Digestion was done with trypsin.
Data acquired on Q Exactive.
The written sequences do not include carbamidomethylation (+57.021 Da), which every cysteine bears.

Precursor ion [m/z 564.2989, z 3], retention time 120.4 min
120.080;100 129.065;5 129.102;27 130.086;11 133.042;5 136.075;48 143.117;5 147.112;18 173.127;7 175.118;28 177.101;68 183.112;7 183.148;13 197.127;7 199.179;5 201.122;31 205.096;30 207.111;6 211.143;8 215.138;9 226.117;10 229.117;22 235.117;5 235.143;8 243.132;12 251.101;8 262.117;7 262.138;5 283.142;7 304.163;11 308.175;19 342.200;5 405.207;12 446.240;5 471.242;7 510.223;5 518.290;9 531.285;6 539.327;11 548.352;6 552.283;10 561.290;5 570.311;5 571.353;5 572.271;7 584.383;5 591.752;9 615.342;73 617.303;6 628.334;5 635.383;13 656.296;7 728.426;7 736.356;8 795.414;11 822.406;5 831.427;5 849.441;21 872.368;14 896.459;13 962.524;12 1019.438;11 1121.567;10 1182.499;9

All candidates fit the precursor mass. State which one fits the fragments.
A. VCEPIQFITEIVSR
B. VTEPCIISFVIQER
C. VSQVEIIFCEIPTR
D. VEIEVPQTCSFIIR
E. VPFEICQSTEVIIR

Candidate D. Matched b and y ions per candidate: 1 for A, 3 for B, 3 for C, 11 for D and 2 for E.

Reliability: 0.99
Matched peaks: 120.080 -> immonium F; 201.122 -> a2; 175.118 -> y1; 229.117 -> b2; 896.459 -> b8; 635.383 -> y5; 795.414 -> b7; 552.283 -> y9-18^2; 1121.567 -> y9; 471.242 -> b4; 548.352 -> y4; 570.311 -> b5; 133.042 -> immonium C(cam); 342.200 -> b3; 561.290 -> y9^2
Another precursor seems to contribute: GFGFVYFTDHDAADK/3 at m/z 563.92, with 147.112 -> y1; 205.096 -> b2; 262.117 -> b3; 262.138 -> y2; 656.296 -> y6; 872.368 -> y8; 1019.438 -> y9; 1182.499 -> y10